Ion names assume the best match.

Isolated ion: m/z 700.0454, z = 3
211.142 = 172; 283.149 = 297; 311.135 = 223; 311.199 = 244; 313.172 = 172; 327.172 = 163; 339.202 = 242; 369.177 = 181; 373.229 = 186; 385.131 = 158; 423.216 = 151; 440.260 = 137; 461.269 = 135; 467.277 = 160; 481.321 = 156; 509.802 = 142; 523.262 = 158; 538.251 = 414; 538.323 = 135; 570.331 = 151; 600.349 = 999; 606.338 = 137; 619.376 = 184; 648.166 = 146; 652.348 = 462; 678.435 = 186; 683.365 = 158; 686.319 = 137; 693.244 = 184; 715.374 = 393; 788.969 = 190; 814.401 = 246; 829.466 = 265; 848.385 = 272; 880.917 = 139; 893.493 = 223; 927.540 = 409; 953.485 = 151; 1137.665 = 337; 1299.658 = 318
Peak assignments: 600.349 is y(5), 715.374 is y(6), 927.540 is y(8), 1137.665 is y(10), 311.135 is b(2), 848.385 is b(7), 283.149 is a(2), 538.251 is int(PDPDL), 538.323 is int(PLVLD)
Proposed sequence: YFPDPDLLPLVLDPAWVK (confidence 90%)
Theoretical neutral mass: 2097.1187 Da
Precursor mass error: -2.0 ppm
Taxon: Caulobacter vibrioides

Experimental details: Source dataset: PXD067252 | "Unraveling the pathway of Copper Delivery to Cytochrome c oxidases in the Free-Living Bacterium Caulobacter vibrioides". organism=Caulobacter vibrioides NA1000. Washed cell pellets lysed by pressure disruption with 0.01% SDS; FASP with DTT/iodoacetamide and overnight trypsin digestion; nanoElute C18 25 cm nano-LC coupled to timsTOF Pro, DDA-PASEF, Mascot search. Conditions of this sample: strain: NA1000; material: whole cells. Digest: trypsin. The instrument in this experiment was timsTOF Pro.